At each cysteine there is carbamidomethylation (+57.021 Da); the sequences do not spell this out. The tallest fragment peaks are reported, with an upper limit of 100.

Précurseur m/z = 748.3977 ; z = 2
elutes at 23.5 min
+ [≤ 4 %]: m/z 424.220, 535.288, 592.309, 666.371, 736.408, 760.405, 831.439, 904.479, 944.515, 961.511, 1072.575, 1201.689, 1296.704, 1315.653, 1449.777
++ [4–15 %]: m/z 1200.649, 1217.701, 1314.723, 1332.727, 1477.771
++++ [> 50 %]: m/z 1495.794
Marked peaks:
mz,ion
424.220,y(3) +KNY
736.408,y(6) +AIQ
904.479,y(8) +PA
961.511,y(9) +G
1217.701,y(11) +KK
1332.727,y(12) +D
535.288,b(4)
592.309,b(5) +G
760.405,b(7) +PA
831.439,b(8) +A
944.515,b(9) +I
1072.575,b(10) +Q
1314.723,b(12) +KN
1296.704,b(12)-H2O
1495.794,precursor
Likeliest peptide: YDKKGPAAIQKNY
ID confidence: 0.99
Other contenders: none
Modifications: none
Formula: C68H106N18O20
Calculated mass: 1494.7831 Da
Error: -1.5 ppm
Matched intensity: 86%
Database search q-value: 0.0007
Protein match: Keratin, type I cytoskeletal 9 (KRT9, P35527)
Organism: Homo sapiens
Precursor neutral mass: 1494.781 Da
Residues whose order the peaks leave open: P6-A7, K11-N12

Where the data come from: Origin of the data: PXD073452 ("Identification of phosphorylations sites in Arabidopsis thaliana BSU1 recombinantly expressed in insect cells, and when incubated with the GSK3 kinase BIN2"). organism=Arabidopsis thaliana. The protease here was chymotrypsin.